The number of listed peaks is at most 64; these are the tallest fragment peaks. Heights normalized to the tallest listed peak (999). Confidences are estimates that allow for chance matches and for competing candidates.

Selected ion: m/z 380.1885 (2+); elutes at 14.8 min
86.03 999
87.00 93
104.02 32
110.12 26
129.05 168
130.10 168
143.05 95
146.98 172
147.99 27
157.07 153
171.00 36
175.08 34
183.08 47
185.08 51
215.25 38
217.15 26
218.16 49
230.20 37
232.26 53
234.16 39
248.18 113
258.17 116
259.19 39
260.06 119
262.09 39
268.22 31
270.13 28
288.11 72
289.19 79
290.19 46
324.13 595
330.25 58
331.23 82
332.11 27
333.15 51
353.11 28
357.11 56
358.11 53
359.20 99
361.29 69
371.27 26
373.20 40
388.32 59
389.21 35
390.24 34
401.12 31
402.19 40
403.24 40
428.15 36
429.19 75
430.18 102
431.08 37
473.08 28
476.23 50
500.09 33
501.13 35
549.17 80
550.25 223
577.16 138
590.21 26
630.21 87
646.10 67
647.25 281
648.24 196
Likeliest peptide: [-17.0265]-QDMAALK - fairly high
PTMs: cyclisation to pyroglutamate on the N-terminus
Chemical formula: C32H54N8O11S
Precursor mass error: -1.1 ppm
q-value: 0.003
Protein: Probable cysteine--tRNA ligase, mitochondrial (CARS2, Q9HA77)
Protein's organism: Homo sapiens
Order not fixed by the main ion series: Q1-M3
Explained peaks:
* 86.03 = immonium L/I
* 104.02 = immonium M
* 129.05 = y1-18
* 146.98 = y1
* 260.06 = y2
* 331.23 = y3
* 402.19 = y4
* 429.19 = b4
* 500.09 = b5
* 630.21 = y6-18

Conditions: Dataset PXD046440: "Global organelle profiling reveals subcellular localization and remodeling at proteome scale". The study covers Homo sapiens and Human coronavirus OC43. Recorded for this sample: strain: HEK293; material: cells. Peptides were generated by digestion with trypsin. Setup: Orbitrap Fusion Lumos, HCD. Fragment m/z values are accurate only to about 0.5.